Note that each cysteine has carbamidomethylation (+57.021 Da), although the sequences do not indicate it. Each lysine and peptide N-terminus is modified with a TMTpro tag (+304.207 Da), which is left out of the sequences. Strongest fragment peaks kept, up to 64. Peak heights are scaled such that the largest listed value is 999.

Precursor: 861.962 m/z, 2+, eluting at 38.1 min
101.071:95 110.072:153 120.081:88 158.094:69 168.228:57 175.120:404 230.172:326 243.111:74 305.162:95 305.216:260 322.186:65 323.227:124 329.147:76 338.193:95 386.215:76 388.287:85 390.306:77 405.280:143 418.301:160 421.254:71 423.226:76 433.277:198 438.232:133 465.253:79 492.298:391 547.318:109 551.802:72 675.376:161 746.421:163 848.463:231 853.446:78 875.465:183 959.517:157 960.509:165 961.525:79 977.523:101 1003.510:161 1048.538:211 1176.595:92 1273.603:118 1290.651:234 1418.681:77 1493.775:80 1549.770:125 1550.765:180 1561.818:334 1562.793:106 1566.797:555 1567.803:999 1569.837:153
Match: QNQAEQVEAVFR
P(correct): 0.99
Modified residues: only the fixed ones
Calculated monoisotopic mass: 1721.9021 Da
Explained intensity: 46%
Bonds covered: 10 of 11
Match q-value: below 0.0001
Protein match: Large ribosomal subunit protein mL65 (Mrps30, Q9D0G0)
Residues: 308-319
Neutral mass: 1721.909 Da
Stretches of unproven order: V7-E8
Assigned peaks: y1 = 175.120, y4 = 492.298, cleaved tag = 305.216, y11 = 1290.651, y7 = 848.463, y9 = 1048.538, b1 = 433.277, b5 = 875.465, b4 = 746.421, b6 = 1003.510, b3 = 675.376, a1 = 405.280, y11-NH3 = 1273.603, b2 = 547.318, y8 = 977.523, y2-NH3 = 305.162, immonium Q = 101.071, y10 = 1176.595, immonium F = 120.081, precursor-NH3^2 = 853.446, int. QAE = 329.147, int. NQ = 243.111, y3 = 421.254, y1-NH3 = 158.094, y2 = 322.186

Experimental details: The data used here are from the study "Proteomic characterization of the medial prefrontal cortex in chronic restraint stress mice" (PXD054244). Organism of origin: Mus musculus. Conditions of this sample: material: medial prefrontal cortex. Protease used: trypsin. What were the spectra measured on? Orbitrap Fusion Lumos.